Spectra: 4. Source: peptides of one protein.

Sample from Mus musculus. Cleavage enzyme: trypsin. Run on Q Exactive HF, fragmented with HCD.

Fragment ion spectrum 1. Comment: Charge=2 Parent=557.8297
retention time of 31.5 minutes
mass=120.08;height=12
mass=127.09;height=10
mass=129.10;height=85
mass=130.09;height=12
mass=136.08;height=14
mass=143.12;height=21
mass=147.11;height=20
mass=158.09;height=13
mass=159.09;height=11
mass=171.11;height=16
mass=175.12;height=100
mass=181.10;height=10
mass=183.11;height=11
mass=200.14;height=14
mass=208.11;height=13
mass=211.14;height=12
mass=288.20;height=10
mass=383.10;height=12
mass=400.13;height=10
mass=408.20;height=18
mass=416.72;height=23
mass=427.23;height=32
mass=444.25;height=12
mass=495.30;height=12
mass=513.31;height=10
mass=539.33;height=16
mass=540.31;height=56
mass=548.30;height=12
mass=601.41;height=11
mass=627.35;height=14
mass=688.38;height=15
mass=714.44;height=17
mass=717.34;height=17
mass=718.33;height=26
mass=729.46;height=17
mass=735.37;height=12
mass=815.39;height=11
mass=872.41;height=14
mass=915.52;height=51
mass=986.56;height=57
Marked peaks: {"175.12": "y1 +R", "288.20": "y2 +L", "601.41": "y5 +SIL", "729.46": "y6 +Q", "915.52": "y8 +GE", "986.56": "y9 +A", "200.14": "b2 +KA", "158.09": "y1-NH3", "183.11": "b2-NH3"}
Best candidate: KAGEQSILLR
Reliability: 99%
Other contenders: n/a

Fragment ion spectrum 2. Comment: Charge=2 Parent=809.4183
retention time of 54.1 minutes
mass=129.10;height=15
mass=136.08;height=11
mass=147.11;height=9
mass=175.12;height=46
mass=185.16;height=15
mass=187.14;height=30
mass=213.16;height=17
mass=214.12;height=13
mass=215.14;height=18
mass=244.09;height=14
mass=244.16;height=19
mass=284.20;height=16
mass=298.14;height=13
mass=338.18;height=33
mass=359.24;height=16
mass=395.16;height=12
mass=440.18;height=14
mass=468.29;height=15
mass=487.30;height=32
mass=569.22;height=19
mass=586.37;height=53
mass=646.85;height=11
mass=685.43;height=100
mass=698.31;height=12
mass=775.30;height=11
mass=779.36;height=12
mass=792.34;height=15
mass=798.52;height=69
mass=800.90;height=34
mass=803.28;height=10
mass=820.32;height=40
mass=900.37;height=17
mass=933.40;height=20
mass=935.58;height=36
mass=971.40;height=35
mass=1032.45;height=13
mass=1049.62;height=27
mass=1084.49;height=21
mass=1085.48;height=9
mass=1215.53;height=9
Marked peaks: {"175.12": "y1 +R", "359.24": "y3 +AL", "487.30": "y4 +Q", "586.37": "y5 +V", "685.43": "y6 +V", "798.52": "y7 +I", "935.58": "y8 +H", "468.29": "y8++", "1049.62": "y9 +N", "646.85": "y11++ +NE", "440.18": "b4", "569.22": "b5 +E", "820.32": "b7 +NH", "933.40": "b8 +I", "298.14": "a3", "800.90": "p-NH3++", "185.16": "IV-CO internal", "213.16": "IV internal", "214.12": "VN internal", "244.09": "NE internal"}
Best candidate: (pyro)-QDVNENHIVVQALR
Reliability: 99%
Other contenders: n/a

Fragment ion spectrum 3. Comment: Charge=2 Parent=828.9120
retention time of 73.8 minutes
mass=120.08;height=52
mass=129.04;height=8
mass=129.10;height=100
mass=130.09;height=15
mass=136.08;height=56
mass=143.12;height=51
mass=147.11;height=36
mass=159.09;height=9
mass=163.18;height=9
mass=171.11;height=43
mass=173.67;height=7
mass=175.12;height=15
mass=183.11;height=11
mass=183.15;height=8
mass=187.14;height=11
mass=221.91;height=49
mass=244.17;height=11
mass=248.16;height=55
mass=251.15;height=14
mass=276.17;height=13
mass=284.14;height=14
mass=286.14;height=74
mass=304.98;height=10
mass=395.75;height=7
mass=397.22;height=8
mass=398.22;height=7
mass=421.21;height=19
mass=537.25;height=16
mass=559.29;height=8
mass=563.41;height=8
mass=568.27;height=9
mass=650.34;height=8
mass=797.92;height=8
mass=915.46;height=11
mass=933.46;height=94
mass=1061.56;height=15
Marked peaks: {"147.11": "y1 +K", "248.16": "y2 +T", "537.25": "y5 +SSD", "650.34": "y6 +L", "933.46": "y8 +PW", "1061.56": "y9 +K", "171.11": "b2 +GL", "286.14": "b3 +D", "129.10": "y1-H2O", "130.09": "y1-NH3", "915.46": "y8-H2O", "143.12": "a2", "276.17": "FK internal", "284.14": "PW internal", "397.22": "PWL internal", "120.08": "F immonium", "136.08": "Y immonium", "159.09": "W immonium"}
Best candidate: GLDYFKPWLSSDTK
Reliability: 99%
Other contenders: n/a

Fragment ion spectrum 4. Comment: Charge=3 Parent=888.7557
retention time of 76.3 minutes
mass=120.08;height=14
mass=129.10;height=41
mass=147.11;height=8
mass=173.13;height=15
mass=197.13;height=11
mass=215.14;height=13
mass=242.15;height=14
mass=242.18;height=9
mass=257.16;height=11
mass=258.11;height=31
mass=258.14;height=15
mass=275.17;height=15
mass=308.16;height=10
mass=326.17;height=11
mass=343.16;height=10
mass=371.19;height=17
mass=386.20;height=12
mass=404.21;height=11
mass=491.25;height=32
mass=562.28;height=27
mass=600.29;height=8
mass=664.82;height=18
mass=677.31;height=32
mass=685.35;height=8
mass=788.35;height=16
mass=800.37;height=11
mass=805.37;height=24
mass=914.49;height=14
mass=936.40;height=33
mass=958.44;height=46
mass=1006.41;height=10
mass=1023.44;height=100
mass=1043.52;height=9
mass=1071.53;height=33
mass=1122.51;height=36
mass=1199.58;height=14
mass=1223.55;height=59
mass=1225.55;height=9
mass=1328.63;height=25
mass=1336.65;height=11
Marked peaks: {"147.11": "y1 +K", "275.17": "y2 +Q", "404.21": "y3 +E", "491.25": "y4 +S", "562.28": "y5 +A", "677.31": "y6 +D", "805.37": "y7 +Q", "936.40": "y8 +M", "1023.44": "y9 +S", "1122.51": "y10 +V", "1223.55": "y11 +T", "1336.65": "y12 +I", "242.18": "b2 +IK", "685.35": "b6", "800.37": "b7 +D", "958.44": "b9 +SA", "1071.53": "b10 +L", "1199.58": "b11 +Q", "600.29": "b11++", "1328.63": "b12 +E", "664.82": "b12++", "129.10": "y1-H2O", "257.16": "y2-H2O", "258.14": "y2-NH3", "386.20": "y3-H2O", "788.35": "y7-NH3", "1006.41": "y9-NH3", "197.13": "IT-H2O internal", "215.14": "IT internal", "242.15": "LQ internal", "258.11": "QE internal", "371.19": "LQE internal"}
Best candidate: IKQDEADSALQEITVSMQDASEQK
Reliability: 99%
Other contenders: n/a

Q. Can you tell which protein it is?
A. Cytoplasmic dynein 2 heavy chain 1 (Dync2h1, Q45VK7).